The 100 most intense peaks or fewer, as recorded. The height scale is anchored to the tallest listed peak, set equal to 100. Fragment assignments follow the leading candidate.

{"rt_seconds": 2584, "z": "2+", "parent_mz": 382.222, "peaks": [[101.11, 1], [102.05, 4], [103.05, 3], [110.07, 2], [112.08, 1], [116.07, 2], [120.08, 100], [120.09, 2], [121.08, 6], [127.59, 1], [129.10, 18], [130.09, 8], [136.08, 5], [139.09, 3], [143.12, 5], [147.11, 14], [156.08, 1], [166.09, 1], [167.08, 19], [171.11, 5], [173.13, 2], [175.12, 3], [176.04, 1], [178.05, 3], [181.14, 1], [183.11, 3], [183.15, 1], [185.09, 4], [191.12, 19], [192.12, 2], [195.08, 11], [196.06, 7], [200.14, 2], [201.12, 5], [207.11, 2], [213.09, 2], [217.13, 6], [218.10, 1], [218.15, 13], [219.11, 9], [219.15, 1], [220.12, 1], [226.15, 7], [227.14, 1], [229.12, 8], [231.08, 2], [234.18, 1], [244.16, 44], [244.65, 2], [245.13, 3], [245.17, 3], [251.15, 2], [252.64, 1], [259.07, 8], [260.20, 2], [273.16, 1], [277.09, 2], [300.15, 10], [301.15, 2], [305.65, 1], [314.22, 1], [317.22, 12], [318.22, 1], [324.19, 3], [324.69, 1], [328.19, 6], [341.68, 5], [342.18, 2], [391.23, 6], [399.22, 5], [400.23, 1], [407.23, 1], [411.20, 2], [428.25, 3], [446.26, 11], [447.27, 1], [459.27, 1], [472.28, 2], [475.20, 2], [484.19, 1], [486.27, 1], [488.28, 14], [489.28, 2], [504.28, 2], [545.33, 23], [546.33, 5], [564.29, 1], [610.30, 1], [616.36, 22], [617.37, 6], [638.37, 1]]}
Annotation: 147.11: y1 +K, 218.15: y2 +A, 317.22: y3 +V, 446.26: y4 +E, 545.33: y5 +V, 616.36: y6 +A, 219.11: b2 +FA, 129.10: y1-H2O, 130.09: y1-NH3, 200.14: y2-H2O, 201.12: y2-NH3, 428.25: y4-H2O, 191.12: a2, 143.12: int. AV-CO, 171.11: int. AV, 229.12: int. VE, 300.15: int. AVE, 328.19: int. VEV, 399.22: int. AVEV, 101.11: immonium K, 102.05: immonium E, 120.08: immonium F, 121.08: immonium F+i, 192.12: a2+i, 219.15: y2+i, 220.12: b2+i, 301.15: int. AVE+i, 318.22: y3+i, 447.27: y4+i, 546.33: y5+i
Leading candidate: FAVEVAK, probability 0.99
Modified residues: none | Molecular formula: C36H58N8O10 | Monoisotopic mass: 762.4276 Da | Bond coverage: 6 of 6 | Source protein: DUF1177 domain-containing protein (GXM18_16020, A0ABX6J9T1) | Species: Blautia producta | Precursor neutral mass: 762.429 Da

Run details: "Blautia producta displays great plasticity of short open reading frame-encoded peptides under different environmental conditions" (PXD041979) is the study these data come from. The sample comes from Blautia producta ATCC 27340 = DSM 2950. These conditions combined YCFA or BHI medium, different pH values and supplements (yeast extract, short-chain fatty acids or LPS). Full proteomes and low-molecular-weight fractions (after acidic or basic depletion of large proteins) were analysed by bottom-up proteomics, and two conditions were also analysed by top-down proteomics. Enzyme: trypsin. The peptide ions were fragmented by HCD.